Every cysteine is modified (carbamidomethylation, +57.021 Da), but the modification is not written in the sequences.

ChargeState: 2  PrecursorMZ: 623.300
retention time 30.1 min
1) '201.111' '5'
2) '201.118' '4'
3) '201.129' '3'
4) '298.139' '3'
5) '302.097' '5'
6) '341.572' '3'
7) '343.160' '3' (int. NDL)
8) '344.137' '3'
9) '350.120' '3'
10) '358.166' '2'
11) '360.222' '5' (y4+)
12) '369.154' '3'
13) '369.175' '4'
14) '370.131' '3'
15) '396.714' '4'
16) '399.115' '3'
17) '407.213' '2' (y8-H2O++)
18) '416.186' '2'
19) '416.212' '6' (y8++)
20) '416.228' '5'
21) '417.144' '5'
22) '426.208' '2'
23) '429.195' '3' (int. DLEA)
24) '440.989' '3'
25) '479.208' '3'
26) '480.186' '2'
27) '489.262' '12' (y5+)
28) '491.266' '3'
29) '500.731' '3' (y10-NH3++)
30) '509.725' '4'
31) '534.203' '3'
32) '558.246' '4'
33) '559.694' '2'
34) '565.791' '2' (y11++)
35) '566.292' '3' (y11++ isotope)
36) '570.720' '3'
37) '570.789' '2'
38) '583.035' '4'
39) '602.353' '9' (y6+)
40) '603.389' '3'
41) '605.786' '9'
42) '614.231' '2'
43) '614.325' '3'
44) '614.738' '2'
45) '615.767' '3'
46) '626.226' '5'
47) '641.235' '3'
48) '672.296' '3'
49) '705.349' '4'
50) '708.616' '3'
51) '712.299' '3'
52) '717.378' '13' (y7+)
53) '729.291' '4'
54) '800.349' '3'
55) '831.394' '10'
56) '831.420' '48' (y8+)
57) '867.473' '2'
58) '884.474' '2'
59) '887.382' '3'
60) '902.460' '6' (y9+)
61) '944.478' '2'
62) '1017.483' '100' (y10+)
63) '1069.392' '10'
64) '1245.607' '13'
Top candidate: DLN[+0.9840]ANDLEAAAK
Probability: 50%
Could also be: DLN[+0.9840]ANDIEAAAK (50%)
Neutral mass: 1244.585 Da

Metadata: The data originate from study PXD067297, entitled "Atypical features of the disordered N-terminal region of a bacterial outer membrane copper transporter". Taxonomy: Caulobacter vibrioides NA1000. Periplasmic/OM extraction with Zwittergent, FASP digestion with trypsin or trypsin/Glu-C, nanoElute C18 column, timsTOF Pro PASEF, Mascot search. Cleavage enzyme: trypsin. These spectra were measured on timsTOF Pro.